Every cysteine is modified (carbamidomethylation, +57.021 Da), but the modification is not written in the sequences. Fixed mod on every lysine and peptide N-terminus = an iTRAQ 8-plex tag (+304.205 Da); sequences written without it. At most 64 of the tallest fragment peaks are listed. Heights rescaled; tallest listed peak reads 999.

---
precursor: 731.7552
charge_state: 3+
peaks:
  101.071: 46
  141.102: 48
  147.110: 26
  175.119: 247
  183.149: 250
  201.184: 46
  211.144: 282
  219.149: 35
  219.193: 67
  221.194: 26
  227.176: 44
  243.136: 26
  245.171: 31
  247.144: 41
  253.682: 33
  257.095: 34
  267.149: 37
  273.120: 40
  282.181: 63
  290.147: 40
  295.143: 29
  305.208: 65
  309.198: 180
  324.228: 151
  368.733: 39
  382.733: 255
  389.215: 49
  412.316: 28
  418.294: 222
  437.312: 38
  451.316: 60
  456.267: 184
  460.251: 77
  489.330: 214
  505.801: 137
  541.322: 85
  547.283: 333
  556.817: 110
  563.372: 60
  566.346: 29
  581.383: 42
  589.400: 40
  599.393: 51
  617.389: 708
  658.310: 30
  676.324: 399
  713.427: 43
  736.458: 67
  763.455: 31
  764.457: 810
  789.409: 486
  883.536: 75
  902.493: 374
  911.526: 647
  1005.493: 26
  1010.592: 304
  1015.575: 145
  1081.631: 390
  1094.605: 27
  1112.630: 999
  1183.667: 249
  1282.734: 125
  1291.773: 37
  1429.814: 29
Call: LAQFFVAPLLLESAVDR
Estimated confidence: 99%
Protein match: Uncharacterized protein (PHATRDRAFT_47929, B7G5D9)
Protein positions: 255-271
Protein's organism: Phaeodactylum tricornutum
Neutral mass: 2192.244 Da
Annotation: 175.119 = y1, 290.147 = y2, 389.215 = y3, 460.251 = y4, 547.283 = y5, 676.324 = y6, 789.409 = y7, 902.493 = y8, 1015.575 = y9, 1112.630 = y10, 556.817 = y10++, 1183.667 = y11, 1282.734 = y12, 1429.814 = y13, 418.294 = b1, 489.330 = b2, 617.389 = b3, 764.457 = b4, 911.526 = b5, 1010.592 = b6, 1081.631 = b7, 1291.773 = b9, 273.120 = y2-NH3, 658.310 = y6-H2O, 1094.605 = y10-H2O, 589.400 = a3, 883.536 = a5, 183.149 = internal PL-CO, 211.144 = internal PL, 219.149 = internal FV-CO, 227.176 = internal LL, 247.144 = internal FV, 267.149 = internal FF-CO, 282.181 = internal APL, 295.143 = internal FF, 324.228 = internal PLL, 437.312 = internal PLLL, 101.071 = Q immonium

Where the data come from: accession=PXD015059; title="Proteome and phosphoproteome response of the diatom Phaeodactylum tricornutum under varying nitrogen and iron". The sample under study is from Phaeodactylum tricornutum. Sample details: material: cells. Digestion of the proteins employed trypsin. Acquisition instrument: LTQ Orbitrap Velos.